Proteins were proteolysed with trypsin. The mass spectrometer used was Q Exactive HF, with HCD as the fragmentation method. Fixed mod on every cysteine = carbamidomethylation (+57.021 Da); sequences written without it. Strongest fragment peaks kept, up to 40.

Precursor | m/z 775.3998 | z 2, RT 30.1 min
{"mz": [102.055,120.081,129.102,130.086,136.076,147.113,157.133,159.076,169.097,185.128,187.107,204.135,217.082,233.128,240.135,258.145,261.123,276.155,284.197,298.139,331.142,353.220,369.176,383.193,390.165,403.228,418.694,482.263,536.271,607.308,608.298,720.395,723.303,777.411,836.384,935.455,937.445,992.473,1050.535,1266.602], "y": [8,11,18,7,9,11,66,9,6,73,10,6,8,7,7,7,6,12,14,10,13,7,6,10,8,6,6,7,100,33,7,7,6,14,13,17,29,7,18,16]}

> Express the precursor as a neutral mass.
1548.785 Da. Working: subtract the proton mass 1.00728 from the m/z, then multiply by 2.

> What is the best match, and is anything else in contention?
AIVSEICGLAPYEK (99%)

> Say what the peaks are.
102.06: immonium E, 129.10: y1-H2O, 130.09: y1-NH3, 136.08: immonium Y, 147.11: y1, 157.13: a2, 169.10: AP internal, 185.13: b2, 187.11: VS internal, 217.08: SE internal, 233.13: PY-CO internal, 258.15: y2-H2O, 261.12: PY internal, 276.16: y2, 284.20: b3, 331.14: ICG internal, 353.22: b4-H2O, 390.17: PYE internal, 482.26: b5-H2O, 536.27: y4, 607.31: y5, 720.40: y6, 777.41: y7, 937.45: y8, 1050.54: y9, 1266.60: y11

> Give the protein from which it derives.
60S ribosomal protein L36 (H312_00297, A0A059F5K2), residues 43 to 56.

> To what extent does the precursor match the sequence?
The deviation from the calculated m/z of 775.4002 is -0.5 ppm.

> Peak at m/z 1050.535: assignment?
The annotation at m/z 1050.535 is y9, which stands for the last 9 residues (ICGLAPYEK), charge 1+.

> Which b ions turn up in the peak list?
b2 and b3.